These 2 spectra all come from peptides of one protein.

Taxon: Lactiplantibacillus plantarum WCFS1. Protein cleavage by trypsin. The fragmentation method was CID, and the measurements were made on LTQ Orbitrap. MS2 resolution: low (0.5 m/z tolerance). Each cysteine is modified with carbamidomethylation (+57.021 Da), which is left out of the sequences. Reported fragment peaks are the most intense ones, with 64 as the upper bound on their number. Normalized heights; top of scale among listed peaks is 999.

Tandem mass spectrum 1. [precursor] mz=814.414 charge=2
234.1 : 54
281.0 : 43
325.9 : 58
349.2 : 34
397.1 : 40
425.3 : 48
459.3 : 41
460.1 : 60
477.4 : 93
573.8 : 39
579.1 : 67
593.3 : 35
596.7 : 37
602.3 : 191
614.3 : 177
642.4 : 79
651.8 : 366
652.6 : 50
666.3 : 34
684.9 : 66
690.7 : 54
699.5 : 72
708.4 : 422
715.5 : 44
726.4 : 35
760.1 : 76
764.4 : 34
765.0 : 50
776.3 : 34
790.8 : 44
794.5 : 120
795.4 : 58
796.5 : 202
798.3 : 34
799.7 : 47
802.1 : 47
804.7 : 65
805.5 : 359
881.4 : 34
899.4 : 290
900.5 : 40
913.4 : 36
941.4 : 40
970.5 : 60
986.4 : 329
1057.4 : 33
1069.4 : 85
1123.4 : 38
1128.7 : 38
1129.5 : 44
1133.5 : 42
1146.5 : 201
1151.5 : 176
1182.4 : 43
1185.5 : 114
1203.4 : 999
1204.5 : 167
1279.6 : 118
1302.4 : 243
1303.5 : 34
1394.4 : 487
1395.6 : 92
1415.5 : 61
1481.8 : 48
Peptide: VLLVGCSSPTHQDSK
Match confidence: near certain, 99%
Ion assignments: 234.1 = y2; 349.2 = y3; 425.3 = b4; 459.3 = y4-H2O; 460.1 = y4-NH3; 477.4 = y4; 573.8 = y10++; 602.3 = y11++; 614.3 = y5 or a6; 642.4 = b6; 651.8 = y12++; 708.4 = y13++; 765.0 = y14++; 798.3 = b8-H2O; 805.5 = precursor-H2O++; 881.4 = y8-H2O; 899.4 = y8; 900.5 = y8 iso1; 913.4 = b9; 986.4 = y9; 1133.5 = b11-H2O; 1146.5 = y10; 1151.5 = b11; 1185.5 = y11-H2O; 1203.4 = y11; 1204.5 = y11 iso1; 1279.6 = b12; 1302.4 = y12; 1303.5 = y12 iso1; 1394.4 = b13; 1395.6 = b13 iso1; 1415.5 = y13; 1481.8 = b14

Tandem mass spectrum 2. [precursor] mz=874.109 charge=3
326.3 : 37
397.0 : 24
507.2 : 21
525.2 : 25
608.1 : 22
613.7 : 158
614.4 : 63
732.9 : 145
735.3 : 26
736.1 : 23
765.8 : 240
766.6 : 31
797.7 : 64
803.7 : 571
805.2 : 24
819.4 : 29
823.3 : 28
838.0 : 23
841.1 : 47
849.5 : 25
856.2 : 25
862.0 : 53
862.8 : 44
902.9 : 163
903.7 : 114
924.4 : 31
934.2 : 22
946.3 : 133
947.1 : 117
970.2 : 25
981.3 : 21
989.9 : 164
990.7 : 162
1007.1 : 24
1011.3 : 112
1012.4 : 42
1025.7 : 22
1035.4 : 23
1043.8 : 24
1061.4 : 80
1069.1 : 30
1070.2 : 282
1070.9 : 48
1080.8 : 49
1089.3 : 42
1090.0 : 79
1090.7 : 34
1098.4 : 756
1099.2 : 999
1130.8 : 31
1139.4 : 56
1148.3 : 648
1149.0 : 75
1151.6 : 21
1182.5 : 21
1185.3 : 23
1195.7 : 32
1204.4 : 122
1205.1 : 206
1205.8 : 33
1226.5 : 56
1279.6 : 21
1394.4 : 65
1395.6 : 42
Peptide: VLLVGCSSPTHQDSKSTSQTTTSAK
Match confidence: near certain, 99%
Ion assignments: 326.3 = b3; 507.2 = y5; 608.1 = y6; 613.7 = y12++; 735.3 = y14++; 765.8 = y22+++; 803.7 = y15++; 823.3 = y8; 902.9 = y17++; 924.4 = y9; 946.3 = y18++; 989.9 = y19++; 1007.1 = b19++; 1011.3 = y10; 1012.4 = y10 iso1; 1061.4 = y20-NH3++ or y20-H2O++; 1070.2 = y20++; 1098.4 = y21++; 1099.2 = b21-H2O++; 1139.4 = y11; 1148.3 = y22++; 1151.6 = b11; 1204.4 = y23++; 1226.5 = y12; 1279.6 = b12; 1394.4 = b13; 1395.6 = b13 iso1

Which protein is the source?
Lipoprotein (lp_1812, F9UPF5).

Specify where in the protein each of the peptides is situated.
VLLVGCSSPTHQDSK (13-27), VLLVGCSSPTHQDSKSTSQTTTSAK (13-37).

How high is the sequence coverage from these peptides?
25 out of 294 residues (9%).